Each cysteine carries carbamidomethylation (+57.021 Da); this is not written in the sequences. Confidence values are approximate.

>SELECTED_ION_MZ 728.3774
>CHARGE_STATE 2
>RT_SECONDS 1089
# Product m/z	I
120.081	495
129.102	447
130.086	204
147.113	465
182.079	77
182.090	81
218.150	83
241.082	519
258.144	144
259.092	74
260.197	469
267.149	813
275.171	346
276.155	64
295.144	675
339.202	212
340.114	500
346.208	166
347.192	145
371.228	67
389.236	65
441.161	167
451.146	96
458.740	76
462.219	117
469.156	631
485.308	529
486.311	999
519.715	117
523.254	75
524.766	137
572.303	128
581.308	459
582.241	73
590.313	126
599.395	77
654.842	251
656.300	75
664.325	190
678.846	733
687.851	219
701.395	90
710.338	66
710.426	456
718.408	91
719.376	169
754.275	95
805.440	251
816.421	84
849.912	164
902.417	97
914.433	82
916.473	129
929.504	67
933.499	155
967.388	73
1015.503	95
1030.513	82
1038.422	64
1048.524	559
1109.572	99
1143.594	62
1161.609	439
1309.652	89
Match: FFIDQSKKDAEK
Probability: 99%
Precursor mass error: -0.2 ppm
Matched intensity: 46%
Bonds covered: 11 of 11
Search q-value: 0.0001
Organism: Homo sapiens
Labelled peaks: 120.081 is Imm-F; 129.102 is y1-H2O; 130.086 is y1-NH3; 147.113 is y1; 258.144 is y2-H2O; 267.149 is a2; 276.155 is y2; 295.144 is b2; 347.192 is y3; 458.740 is y8-NH3(2+); 462.219 is y4; 523.254 is b4; 524.766 is y9(2+); 572.303 is y5-H2O; 581.308 is y10(2+); 590.313 is y5; 654.842 is y11(2+); 718.408 is y6; 719.376 is precursor-H2O(2+); 805.440 is y7; 916.473 is y8-NH3; 933.499 is y8; 1030.513 is y9-H2O; 1048.524 is y9; 1143.594 is y10-H2O; 1161.609 is y10; 1309.652 is b11

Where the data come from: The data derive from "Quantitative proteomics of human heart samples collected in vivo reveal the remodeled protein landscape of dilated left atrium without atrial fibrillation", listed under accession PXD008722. Species of origin: Homo sapiens. The digestion used trypsin. Instrument: Q Exactive, HCD.